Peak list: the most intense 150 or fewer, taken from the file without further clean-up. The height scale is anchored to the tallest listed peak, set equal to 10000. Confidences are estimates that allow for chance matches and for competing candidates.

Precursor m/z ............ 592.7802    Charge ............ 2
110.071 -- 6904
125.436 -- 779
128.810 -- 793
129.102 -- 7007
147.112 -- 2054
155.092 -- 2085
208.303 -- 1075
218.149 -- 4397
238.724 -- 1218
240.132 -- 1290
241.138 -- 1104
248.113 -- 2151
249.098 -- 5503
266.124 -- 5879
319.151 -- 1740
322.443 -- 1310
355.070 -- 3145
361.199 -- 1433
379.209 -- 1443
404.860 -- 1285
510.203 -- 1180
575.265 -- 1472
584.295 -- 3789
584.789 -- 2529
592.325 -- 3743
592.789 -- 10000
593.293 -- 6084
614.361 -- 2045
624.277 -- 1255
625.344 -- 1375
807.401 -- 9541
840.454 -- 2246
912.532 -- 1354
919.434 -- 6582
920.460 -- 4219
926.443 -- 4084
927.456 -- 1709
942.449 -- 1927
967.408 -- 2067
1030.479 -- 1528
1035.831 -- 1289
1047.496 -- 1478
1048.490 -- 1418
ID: HQATGELDDAK
Confidence: high
Theoretical neutral mass: 1183.5469 Da
Cleavages seen: 5 of 10
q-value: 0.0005
Protein: von Willebrand factor A domain-containing protein 8 (VWA8, A3KMH1)
Species: Homo sapiens
Precursor neutral mass: 1183.546 Da
Ions assigned: 110.071 is Imm-H, 129.102 is y1-H2O, 147.112 is y1, 218.149 is y2, 248.113 is b2-H2O, 249.098 is b2-NH3, 266.124 is b2, 319.151 is b3-H2O, 624.277 is b6, 919.434 is y9, 967.408 is b9, 1047.496 is y10, 1048.490 is y10+i

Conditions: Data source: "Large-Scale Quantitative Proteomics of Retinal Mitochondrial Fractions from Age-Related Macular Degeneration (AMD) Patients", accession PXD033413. The sample derives from Homo sapiens. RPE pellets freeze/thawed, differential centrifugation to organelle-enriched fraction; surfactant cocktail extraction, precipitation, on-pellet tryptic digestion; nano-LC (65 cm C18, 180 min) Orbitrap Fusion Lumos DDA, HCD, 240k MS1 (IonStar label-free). Sample conditions: material: retinal pigment epithelium, organelle-enriched fraction; clinical group: no AMD (Minnesota Grading System stage 1). Proteins were subjected to digestion with trypsin. The mass spectrometer was Orbitrap Fusion Lumos.